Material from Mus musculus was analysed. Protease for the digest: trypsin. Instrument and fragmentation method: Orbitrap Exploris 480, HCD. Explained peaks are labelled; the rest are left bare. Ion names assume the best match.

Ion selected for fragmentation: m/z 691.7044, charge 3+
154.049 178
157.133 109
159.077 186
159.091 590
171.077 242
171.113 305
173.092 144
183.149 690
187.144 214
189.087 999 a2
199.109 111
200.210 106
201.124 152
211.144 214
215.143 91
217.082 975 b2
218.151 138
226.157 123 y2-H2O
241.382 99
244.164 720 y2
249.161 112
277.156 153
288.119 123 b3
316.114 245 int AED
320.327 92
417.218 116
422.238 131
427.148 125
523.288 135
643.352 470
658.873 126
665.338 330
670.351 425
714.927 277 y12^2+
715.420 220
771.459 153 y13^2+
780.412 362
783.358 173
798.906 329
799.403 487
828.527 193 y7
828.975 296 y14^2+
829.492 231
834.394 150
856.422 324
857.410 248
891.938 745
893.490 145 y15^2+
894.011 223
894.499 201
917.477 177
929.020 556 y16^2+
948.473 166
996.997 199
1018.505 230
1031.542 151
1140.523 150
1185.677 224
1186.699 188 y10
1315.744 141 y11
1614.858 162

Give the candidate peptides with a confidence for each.
SEAEDILETEKTKLELPK
Reliability: 0.99

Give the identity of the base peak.
The peak at m/z 189.087 is a2: the first 2 residues (SE), charge 1+, minus CO.

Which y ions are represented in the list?
y2, y7, y10, y11, y12, y13, y14, y15 and y16.

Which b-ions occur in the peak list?
b2 and b3.